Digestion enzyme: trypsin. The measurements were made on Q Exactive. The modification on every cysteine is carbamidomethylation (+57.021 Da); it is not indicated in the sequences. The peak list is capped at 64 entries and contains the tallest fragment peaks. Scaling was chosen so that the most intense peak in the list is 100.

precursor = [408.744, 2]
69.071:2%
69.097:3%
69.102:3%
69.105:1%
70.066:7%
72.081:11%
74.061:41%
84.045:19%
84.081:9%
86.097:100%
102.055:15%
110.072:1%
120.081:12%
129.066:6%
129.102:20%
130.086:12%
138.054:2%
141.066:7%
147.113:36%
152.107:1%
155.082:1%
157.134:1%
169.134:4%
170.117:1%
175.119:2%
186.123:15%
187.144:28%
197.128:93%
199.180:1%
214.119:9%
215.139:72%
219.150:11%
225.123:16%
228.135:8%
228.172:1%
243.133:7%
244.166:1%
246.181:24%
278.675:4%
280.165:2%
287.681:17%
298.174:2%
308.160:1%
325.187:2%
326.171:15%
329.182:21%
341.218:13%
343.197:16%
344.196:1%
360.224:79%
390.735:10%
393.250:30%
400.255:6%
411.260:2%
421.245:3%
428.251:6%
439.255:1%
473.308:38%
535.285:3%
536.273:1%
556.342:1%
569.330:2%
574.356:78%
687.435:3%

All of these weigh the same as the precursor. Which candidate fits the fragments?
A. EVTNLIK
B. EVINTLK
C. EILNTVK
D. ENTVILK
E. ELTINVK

E, ELTINVK. The matched b and y ions number 3 for A, 2 for B, 6 for C, 2 for D and 8 for E.

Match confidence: high, 99%
Fragment matches: L/I immonium (86.097), y3 (360.224), y5 (574.356), a2 (215.139), T immonium (74.061), y4 (473.308), y1 (147.113), y2 (246.181), int. TIN (329.182), y1-18 (129.102), E-18 immonium (84.045), y5^2 (287.681), b2-18 (225.123), y3-17 (343.197), a1 (102.055), int. NV-28 (186.123), b3-18 (326.171), y1-17 (130.086), V immonium (72.081), K-17 immonium (84.081), int. NV (214.119), int. IN (228.135), b2 (243.133), int. TINV (428.251), y5-18^2 (278.675), y6 (687.435), y5-18 (556.342), b4-18 (439.255), y2-18 (228.172)